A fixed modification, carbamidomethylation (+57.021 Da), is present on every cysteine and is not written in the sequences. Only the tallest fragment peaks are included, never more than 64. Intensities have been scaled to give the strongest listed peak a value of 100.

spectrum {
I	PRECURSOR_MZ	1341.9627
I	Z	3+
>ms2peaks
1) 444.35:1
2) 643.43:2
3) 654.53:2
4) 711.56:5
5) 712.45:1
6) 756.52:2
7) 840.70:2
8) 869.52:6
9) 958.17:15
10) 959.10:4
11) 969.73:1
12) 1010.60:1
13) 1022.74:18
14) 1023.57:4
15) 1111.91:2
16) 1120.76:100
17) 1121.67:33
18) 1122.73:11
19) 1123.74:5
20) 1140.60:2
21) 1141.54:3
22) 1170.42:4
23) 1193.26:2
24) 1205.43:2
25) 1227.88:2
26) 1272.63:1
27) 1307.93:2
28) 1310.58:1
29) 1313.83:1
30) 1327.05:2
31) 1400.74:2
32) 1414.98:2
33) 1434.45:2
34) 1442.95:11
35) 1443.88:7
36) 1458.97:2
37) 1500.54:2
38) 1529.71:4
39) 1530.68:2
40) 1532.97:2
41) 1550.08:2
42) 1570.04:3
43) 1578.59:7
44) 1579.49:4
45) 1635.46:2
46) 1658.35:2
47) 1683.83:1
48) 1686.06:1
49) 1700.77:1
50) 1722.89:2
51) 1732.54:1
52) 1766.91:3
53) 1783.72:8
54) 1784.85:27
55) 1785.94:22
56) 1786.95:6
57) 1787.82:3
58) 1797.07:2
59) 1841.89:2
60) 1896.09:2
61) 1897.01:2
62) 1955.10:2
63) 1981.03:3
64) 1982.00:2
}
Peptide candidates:
1. [Acetyl]-MLADLGLIGTIGEDDEVPVEPESDSGDEEEEGPIVLGR - probable
Modifications: acetylation on the N-terminus | Theoretical neutral mass: 4022.8678 Da | Intensity explained: 60% | Bond coverage: 9 of 37 | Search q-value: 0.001 | Source protein: Probable ATP-dependent RNA helicase DDX27 (DDX27, Q96GQ7) | Protein positions: 1-38 | Species: Homo sapiens | Order not fixed by the main ion series: M1-L7, T10-I11, G12-E16, P18-V19, P21-E31, G32-R38
Peak assignments: 711.56 [y7] | 958.17 [y18 2+] | 1022.74 [y19 2+] | 1120.76 [y21 2+] | 1170.42 [y22 2+] | 1442.95 [y27 2+] | 1550.08 [y29 2+] | 1578.59 [y30 2+] | 756.52 [b7] | 869.52 [b8] | 1140.60 [b11] | 1784.85 [b17] | 1981.03 [b19] | 1766.91 [b17-H2O] | 712.45 [y7 iso1] | 1785.94 [b17 iso1] | 1982.00 [b19 iso1]

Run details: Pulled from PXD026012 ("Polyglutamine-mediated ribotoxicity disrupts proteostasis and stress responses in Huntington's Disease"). Organisms in this study: Homo sapiens and Mus musculus. Conditions of this sample: method: CID, ion trap MS/MS peak list (MaxQuant). Proteolytic enzyme: trypsin. Expect fragment mass errors of up to 0.5 m/z.